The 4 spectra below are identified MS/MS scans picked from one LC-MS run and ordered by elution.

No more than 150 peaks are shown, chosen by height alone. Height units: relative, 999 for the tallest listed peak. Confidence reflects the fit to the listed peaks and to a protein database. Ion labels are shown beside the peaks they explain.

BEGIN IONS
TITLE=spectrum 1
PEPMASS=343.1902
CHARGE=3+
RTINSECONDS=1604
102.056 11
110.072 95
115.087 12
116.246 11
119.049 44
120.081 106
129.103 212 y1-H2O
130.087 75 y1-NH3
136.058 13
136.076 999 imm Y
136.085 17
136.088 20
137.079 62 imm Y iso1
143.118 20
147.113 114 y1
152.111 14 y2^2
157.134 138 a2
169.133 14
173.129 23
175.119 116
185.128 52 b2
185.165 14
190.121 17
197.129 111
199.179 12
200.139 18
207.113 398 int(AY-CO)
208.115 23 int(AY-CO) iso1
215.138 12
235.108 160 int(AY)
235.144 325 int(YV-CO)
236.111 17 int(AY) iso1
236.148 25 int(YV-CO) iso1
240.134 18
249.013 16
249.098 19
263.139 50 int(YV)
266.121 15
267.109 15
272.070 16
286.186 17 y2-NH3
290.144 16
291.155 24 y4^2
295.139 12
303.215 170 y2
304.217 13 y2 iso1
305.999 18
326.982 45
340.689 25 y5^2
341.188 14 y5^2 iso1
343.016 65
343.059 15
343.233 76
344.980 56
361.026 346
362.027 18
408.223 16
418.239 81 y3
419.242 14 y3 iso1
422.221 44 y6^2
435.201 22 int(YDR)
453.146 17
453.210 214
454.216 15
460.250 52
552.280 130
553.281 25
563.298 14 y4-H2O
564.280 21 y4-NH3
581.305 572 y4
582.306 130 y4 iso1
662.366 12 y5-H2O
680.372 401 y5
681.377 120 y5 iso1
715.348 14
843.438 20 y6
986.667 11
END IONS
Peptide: LAYVYDRK (confident)
Modified residues: none

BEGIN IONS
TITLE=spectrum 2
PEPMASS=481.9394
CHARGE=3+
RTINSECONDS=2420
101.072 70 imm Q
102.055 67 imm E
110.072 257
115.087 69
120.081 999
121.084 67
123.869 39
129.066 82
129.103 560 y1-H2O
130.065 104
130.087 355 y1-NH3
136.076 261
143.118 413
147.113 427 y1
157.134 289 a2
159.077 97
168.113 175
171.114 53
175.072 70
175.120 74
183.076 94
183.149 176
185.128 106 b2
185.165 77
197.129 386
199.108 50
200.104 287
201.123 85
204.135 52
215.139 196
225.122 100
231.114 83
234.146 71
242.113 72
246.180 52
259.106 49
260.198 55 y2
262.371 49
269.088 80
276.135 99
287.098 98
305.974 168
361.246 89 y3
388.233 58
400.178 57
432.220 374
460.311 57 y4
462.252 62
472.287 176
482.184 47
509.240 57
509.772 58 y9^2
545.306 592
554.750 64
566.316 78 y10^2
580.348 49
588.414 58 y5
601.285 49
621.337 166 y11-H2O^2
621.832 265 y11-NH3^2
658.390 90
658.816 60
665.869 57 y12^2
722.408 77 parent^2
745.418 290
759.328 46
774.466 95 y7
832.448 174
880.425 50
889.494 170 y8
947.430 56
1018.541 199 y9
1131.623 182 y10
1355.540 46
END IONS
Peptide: IAQLEDGEKVTIK (confident)
Modified residues: none

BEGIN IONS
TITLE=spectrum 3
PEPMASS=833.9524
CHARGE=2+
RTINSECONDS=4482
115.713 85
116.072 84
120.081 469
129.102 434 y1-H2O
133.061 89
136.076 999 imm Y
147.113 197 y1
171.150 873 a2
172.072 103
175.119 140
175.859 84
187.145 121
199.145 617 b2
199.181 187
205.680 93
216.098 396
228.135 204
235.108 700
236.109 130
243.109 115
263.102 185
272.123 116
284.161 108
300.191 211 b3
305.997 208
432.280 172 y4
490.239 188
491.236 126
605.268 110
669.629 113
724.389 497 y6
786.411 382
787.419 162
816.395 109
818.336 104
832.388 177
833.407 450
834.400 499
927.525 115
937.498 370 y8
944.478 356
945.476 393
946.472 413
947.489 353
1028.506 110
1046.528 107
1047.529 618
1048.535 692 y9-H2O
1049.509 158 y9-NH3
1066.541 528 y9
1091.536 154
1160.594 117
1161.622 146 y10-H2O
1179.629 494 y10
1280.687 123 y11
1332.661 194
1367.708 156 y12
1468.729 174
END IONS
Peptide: VVTSTLENVYETAIK (confident)
Modified residues: none

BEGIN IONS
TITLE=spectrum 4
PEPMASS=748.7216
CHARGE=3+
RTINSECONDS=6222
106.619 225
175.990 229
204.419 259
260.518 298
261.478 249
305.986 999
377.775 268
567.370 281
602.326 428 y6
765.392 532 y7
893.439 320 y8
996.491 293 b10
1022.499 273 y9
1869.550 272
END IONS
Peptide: SLGNGIDPLEIIEQYGADALR (fairly confident)
Modified residues: none

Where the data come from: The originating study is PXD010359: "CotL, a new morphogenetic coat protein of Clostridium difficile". The sample analysed here came from Clostridioides difficile 630. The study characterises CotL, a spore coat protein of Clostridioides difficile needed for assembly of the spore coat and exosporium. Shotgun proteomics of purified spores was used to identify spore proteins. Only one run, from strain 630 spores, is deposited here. Sample conditions: strain: 630; material: spores; extract: total spore proteins, urea 8 M. For digestion, trypsin was used. Spectra from Q Exactive HF, fragmentation method HCD.